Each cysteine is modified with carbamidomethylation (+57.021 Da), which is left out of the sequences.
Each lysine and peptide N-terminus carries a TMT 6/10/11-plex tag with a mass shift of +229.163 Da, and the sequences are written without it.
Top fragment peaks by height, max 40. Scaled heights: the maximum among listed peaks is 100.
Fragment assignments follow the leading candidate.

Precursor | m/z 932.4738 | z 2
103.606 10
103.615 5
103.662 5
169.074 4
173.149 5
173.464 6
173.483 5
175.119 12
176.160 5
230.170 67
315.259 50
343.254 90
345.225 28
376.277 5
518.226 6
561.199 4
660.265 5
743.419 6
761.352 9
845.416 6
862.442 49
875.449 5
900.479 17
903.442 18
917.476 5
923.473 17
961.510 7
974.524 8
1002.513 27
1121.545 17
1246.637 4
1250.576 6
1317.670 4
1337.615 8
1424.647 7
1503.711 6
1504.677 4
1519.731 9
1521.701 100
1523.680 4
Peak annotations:
175.119: y1 +R
345.225: y3 +VA
862.442: y8
961.510: y9 +V
1121.545: y10 +C
1250.576: y11 +E
1337.615: y12 +S
1424.647: y13 +S
1521.701: y14 +P
761.352: y14(2+)
343.254: b1 +L
743.419: b5
903.442: b6 +C
1002.513: b7 +V
1246.637: b9 +PF
1317.670: b10 +A
1519.731: b12 +SD
845.416: y8-17
1504.677: y14-17
315.259: a1
875.449: a6
974.524: a7
923.473: precursor-18(2+)
518.226: internal-PFASD
561.199: internal-PSSEC
660.265: internal-PSSECV
230.170: cleaved tag
Ranked matches:
1) LPSSECVPFASDVAR (confidence 0.99)
Mods: only the fixed ones | Chemical formula: C78[13C]4H131N20[15N]O26S | Precursor mass error: -3.7 ppm | Protein: SRCR domain-containing protein (CHLRE_04g219050v5, A0A2K3DU40) | Species: Chlamydomonas reinhardtii | Precursor neutral mass: 1862.933 Da | Order not shown by the fragments: P8-F9, S11-D12, V13-A14

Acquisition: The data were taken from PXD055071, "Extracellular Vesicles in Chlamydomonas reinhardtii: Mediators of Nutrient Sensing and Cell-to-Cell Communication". Material from Chlamydomonas reinhardtii was analysed. Recorded for this sample: material: extracellular vesicles from culture medium. Protease for the digest: trypsin. Instrument: Orbitrap Fusion (fragmentation by HCD).